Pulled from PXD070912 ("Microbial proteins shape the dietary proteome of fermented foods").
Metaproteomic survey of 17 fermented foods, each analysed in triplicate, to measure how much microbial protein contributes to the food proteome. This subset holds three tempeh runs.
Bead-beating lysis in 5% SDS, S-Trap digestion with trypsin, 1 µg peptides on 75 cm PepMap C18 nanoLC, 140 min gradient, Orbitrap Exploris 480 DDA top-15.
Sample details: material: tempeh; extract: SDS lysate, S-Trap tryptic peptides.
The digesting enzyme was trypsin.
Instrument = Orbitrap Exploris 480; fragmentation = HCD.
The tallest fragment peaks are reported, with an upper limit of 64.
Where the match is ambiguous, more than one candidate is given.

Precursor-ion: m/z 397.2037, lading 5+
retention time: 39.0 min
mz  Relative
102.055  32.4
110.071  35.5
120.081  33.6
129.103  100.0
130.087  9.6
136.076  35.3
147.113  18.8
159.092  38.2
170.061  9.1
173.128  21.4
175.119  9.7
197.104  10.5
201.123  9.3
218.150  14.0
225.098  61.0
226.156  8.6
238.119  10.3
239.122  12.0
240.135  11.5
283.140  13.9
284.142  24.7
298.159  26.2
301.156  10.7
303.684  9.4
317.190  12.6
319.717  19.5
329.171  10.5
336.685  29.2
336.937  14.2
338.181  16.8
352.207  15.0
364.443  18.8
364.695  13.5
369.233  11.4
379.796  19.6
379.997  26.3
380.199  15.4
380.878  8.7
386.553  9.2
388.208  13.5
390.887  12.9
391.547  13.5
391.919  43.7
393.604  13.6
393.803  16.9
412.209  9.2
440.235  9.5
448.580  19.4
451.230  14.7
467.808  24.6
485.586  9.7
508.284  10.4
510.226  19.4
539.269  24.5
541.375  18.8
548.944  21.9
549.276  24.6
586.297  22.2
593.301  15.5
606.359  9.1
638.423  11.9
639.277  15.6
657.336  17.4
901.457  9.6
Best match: SHLGN[Deamidated]EWKKPFAGSSHAK
Assignment confidence: 95%
Could also be: none in contention
Modified residues: deamidation on N5
Elemental formula: C89H132N26O26
Precursor mass error: +0.8 ppm
Share of listed intensity explained: 54%
Bonds covered: 11 of 17
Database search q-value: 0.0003
Stretches of unproven order: G4-N5, P10-F11, G13-H16
Peak assignments: E immonium 102.06; H immonium 110.07; F immonium 120.08; y1-H2O 129.10; y1-NH3 130.09; y1 147.11; W immonium 159.09; a2 197.10; y2-NH3 201.12; y2 218.15; b2 225.10; y9+++ 301.16; y7++ 329.17; b3 338.18; y17^5 379.80; y17^5 isotope 380.00; y17^5 2nd isotope 380.20; y11+++ 386.55; parent-H2O^5 393.60; parent-NH3^5 393.80; y12+++ 448.58; y9++ 451.23; b5 510.23; y15+++ 548.94; y15+++ isotope 549.28; y6 586.30; b6 639.28; y7 657.34; y9 901.46